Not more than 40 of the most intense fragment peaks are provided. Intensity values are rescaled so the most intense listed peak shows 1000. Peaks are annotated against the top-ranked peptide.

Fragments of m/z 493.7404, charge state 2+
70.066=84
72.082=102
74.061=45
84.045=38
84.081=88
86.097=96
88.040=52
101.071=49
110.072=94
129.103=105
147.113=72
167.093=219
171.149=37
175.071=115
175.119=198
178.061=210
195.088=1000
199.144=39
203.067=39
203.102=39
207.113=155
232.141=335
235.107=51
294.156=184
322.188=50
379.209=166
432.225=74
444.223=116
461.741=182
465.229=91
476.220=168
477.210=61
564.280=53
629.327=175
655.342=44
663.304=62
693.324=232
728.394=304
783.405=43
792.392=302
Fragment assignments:
y1 +R 175.119
y4 +EM(+15.99)I 564.280
y5 +E 693.324
y6 +V 792.392
y7^2 +H 465.229
b2 +GH 195.088
b3 +V 294.156
y5-CH4SO 629.327
y6-CH4SO 728.394
a2 167.093
precursor-CH4SO^2 461.741
Imm-V 72.082
Imm-E-H2O 84.045
Imm-L/I 86.097
Imm-H 110.072
Best match: GHVEEM(+15.99)IR, 99%
Modifications: oxidation on M6 | Bond coverage: 5 of 7 | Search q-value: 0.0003 | Residues the ladder does not order: E5-I7

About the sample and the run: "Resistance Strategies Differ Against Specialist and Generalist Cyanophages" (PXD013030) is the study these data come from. Sample details: organism: Synechococcus; treatment: cyanophage infection. Proteins were cut into peptides with trypsin. Mass spectrometer Q Exactive, fragmentation HCD.